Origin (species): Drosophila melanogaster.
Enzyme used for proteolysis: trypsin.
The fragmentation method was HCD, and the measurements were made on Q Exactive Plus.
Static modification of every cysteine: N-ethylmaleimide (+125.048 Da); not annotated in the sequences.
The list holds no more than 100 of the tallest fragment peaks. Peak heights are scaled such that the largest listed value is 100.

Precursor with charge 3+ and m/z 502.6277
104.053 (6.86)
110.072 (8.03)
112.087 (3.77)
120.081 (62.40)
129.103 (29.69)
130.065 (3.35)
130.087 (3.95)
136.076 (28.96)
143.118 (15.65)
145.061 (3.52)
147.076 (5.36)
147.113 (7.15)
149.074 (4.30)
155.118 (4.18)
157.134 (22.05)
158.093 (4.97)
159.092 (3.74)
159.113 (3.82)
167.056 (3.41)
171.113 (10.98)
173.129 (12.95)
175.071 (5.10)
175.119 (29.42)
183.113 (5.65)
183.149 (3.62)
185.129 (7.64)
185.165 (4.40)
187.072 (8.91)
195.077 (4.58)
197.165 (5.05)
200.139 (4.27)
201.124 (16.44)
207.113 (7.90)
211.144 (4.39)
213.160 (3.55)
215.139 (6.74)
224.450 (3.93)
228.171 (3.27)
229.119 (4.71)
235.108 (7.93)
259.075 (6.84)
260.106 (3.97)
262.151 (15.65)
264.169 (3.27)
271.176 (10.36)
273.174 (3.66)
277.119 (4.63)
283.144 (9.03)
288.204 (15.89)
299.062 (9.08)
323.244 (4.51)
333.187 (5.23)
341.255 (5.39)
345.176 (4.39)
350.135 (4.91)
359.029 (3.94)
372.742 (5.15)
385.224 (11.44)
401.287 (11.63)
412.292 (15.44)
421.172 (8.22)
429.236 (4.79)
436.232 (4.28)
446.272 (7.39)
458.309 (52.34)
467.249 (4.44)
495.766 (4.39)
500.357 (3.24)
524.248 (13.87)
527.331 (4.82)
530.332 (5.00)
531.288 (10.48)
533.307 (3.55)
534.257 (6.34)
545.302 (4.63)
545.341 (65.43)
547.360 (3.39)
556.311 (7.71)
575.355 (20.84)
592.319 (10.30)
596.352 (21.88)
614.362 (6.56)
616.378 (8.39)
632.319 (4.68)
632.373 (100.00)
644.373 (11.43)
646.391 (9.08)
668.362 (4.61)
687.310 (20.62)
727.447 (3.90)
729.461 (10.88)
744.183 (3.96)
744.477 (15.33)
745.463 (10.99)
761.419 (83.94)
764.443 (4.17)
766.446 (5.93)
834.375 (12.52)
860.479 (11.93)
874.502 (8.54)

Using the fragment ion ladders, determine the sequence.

The precursor m/z of 502.6277 at charge 3+ translates to a neutral mass of 1504.861 Da.

y fragments, read from the C-terminus, starting with one water and one proton (19.018):
y1 175.119: +156.101 = R
y2 288.204: +113.085 = L/I
y3 401.287: +113.083 = L/I
y4 458.309: +57.022 = G
y5 545.341: +87.032 = S
y6 632.373: +87.032 = S
y7 745.463: +113.090 = L/I
y8 860.479: +115.016 = D
Intact peptide (MH+) less the final y ion: 645.39 = an unassigned stretch

From the N-terminus, the b series, with one proton (1.007) as its origin:
b2 228.171: +227.164 = a gap, perhaps K + V
b3 341.255: +113.084 = L/I
b4 412.292: +71.037 = A
b5 575.355: +163.063 = Y
b6 646.391: +71.036 = A
b7 761.419: +115.028 = D
b8 874.502: +113.083 = L/I

The steps fix [227.164]LAYADLSSGLLR, where a mass stands for residues that they leave open. Leu and Ile weigh the same, so both are written L.

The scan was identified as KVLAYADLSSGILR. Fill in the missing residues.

KV weighs 227.163, for the gap of 227.164.
The whole peptide comes to 1504.861 Da, against 1504.861 measured.

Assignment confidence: 99%
Annotation: imm R-NH3 at 112.087 | imm Y at 136.076 | int GI-CO at 143.118 | int SG at 145.061 | int SS-CO at 147.076 | int LA-CO at 157.134 | y1-NH3 at 158.093 | int GI at 171.113 | int LS-CO at 173.129 | int SS at 175.071 | y1 at 175.119 | int LS-H2O at 183.113 | int LA at 185.129 | int VL-CO at 185.165 | int AD at 187.072 | int LS at 201.124 | int AY-CO at 207.113 | b2-NH3 at 211.144 | int VL at 213.160 | b2 at 228.171 | int DL at 229.119 | int AY at 235.108 | y5-H2O++ at 264.169 | y2-NH3 at 271.176 | y5++ at 273.174 | y2 at 288.204 | b3-H2O at 323.244 | b3 at 341.255 | int LSSG at 345.176 | int YAD at 350.135 | y3 at 401.287 | b4 at 412.292 | int AYAD at 421.172 | y4 at 458.309 | y5-H2O at 527.331 | y5 at 545.341 | a5 at 547.360 | b5 at 575.355 | y6-H2O at 614.362 | y6 at 632.373 | b6 at 646.391 | y7-H2O at 727.447 | y7 at 745.463 | b7 at 761.419 | y8 at 860.479 | b8 at 874.502